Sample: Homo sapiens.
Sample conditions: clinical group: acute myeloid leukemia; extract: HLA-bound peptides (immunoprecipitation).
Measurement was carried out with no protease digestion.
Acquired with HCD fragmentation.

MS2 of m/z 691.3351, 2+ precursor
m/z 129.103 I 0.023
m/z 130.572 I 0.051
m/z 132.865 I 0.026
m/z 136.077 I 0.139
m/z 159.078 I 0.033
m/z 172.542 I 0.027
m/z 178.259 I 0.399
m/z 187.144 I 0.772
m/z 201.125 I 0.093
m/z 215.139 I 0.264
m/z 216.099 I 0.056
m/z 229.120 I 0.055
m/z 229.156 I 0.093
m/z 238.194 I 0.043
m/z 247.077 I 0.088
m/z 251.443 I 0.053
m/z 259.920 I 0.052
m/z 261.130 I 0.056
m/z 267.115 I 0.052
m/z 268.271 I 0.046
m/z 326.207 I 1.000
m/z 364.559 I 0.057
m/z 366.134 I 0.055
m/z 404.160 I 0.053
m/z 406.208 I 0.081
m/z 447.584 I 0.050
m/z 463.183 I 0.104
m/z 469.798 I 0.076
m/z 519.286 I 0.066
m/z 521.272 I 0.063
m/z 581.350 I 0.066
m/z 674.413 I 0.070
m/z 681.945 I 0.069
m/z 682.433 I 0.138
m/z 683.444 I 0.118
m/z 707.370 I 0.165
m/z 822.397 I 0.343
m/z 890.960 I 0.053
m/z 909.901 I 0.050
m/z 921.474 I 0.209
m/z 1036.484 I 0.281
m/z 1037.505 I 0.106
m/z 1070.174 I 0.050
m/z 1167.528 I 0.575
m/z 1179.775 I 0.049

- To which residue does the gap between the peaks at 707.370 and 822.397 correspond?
  It works out to 115.027, which fits aspartate (D) (residue mass 115.027).

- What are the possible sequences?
  1) TIMDVDSTISSGR (99%)

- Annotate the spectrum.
  187.14 a2+, 201.13 int IS, 215.14 b2+, 247.08 int MD, 406.21 y4+, 519.29 y5+, 707.37 y7+, 822.40 y8+, 921.47 y9+, 1036.48 y10+, 1167.53 y11+